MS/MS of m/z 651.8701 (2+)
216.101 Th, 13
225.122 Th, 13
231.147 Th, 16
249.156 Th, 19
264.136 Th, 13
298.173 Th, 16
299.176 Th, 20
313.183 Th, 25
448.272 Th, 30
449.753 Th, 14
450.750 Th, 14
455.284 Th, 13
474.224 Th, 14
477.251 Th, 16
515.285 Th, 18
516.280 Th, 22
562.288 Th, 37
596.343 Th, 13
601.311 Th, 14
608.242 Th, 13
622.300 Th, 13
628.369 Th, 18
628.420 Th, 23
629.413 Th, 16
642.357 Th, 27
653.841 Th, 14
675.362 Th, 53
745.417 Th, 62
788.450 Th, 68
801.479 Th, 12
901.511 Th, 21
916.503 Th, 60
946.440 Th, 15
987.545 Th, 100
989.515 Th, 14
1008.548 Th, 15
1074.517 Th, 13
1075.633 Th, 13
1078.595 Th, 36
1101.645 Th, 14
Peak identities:
y9: 987.545
y7: 788.450
y8: 916.503
y6: 675.362
y5: 562.288
b6: 628.369
b5: 515.285
b3-H2O: 298.173
y8-H2O++: 449.753
y4-NH3: 474.224
Ranking: {"TTLAQIIAQESK": "90%"}
Modifications: none
Precursor error: +5.0 ppm
Share of listed intensity explained: 42%
Bonds covered: 5 of 11
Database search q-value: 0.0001
Order not shown by the fragments: T1-L3, A8-K12

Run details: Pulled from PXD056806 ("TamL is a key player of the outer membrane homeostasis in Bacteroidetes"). Organism(s): Flavobacterium johnsoniae. The protein sample was treated with trypsin for digestion. What were the spectra measured on? timsTOF Pro.